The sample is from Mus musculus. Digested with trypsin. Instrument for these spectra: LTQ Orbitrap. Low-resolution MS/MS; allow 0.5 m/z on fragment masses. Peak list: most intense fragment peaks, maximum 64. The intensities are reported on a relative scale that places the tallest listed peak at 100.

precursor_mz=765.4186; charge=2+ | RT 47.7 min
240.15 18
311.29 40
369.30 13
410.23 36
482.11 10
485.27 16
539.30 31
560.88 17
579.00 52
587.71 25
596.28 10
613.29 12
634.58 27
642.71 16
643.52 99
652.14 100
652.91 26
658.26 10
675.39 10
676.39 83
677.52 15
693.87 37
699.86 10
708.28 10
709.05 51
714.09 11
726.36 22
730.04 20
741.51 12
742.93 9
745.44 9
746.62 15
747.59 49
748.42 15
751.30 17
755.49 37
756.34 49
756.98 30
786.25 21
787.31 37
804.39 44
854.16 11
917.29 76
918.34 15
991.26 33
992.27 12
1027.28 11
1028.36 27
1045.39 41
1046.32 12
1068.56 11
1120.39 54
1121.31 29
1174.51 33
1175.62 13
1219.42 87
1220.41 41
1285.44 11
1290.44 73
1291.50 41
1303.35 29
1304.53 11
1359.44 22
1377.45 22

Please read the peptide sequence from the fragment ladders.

The precursor has m/z 765.4186 and charge 2+, which gives a neutral mass of 1528.823 Da.

Series: y; read from: C-terminus; start: water plus a proton (19.018):
y? 240.15: +221.13 = a gap, left open
y? 311.29: +71.14 = A
y? 410.23: +98.94 = V
y? 539.30: +129.07 = E
y? 676.39: +137.09 = H
y? 804.39: +128.00 = K/Q
y? 917.29: +112.90 = L/I
y? 1045.39: +128.10 = K/Q
y? 1174.51: +129.12 = E
y? 1303.35: +128.84 = E
From the last y ion to the intact peptide (MH+): 226.48 = perhaps E + P, or L/I + L/I (order unknown)

b ions: N-terminus first, starting mass one proton (1.007):
b? 485.27: +484.26 = a gap, left open
b? 613.29: +128.02 = K/Q
b? 726.36: +113.07 = L/I
b? 854.16: +127.80 = K/Q
b? 991.26: +137.10 = H
b? 1120.39: +129.13 = E
b? 1219.42: +99.03 = V
b? 1290.44: +71.02 = A
b? 1377.45: +87.01 = S
From the last b ion to the whole peptide (MH+, less water): 134.37 = a gap, left open

That gives <226.48>EE(K/Q)L(K/Q)HEVAS<134.37>; these steps do not settle the rest. Any L could be I.

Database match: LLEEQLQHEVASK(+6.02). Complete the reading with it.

LL weighs 226.168, for the gap of 226.48.
K(+6.02) weighs 134.115, for the gap of 134.37.
Its calculated mass is 1528.819 Da, and the precursor gives 1528.823.

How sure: almost certain, 99%
Assignments:
240.15 y_2
311.29 y_3
410.23 y_4
485.27 b_4
539.30 y_5
560.88 b_9++
587.71 y_10++
596.28 b_5-NH3
613.29 b_5
652.14 y_11++
658.26 y_6-H2O
676.39 y_6
677.52 y_6 iso1
708.28 b_6-H2O
709.05 y_12++
726.36 b_6
756.34 parent-H2O++
786.25 y_7-H2O
804.39 y_7
854.16 b_7
917.29 y_8
918.34 y_8 iso1
991.26 b_8
992.27 b_8 iso1
1028.36 y_9-NH3
1045.39 y_9
1046.32 y_9 iso1
1120.39 b_9
1121.31 b_9 iso1
1174.51 y_10
1175.62 y_10 iso1
1219.42 b_10
1220.41 b_10 iso1
1285.44 y_11-H2O
1290.44 b_11
1291.50 b_11 iso1
1303.35 y_11
1304.53 y_11 iso1
1359.44 b_12-H2O
1377.45 b_12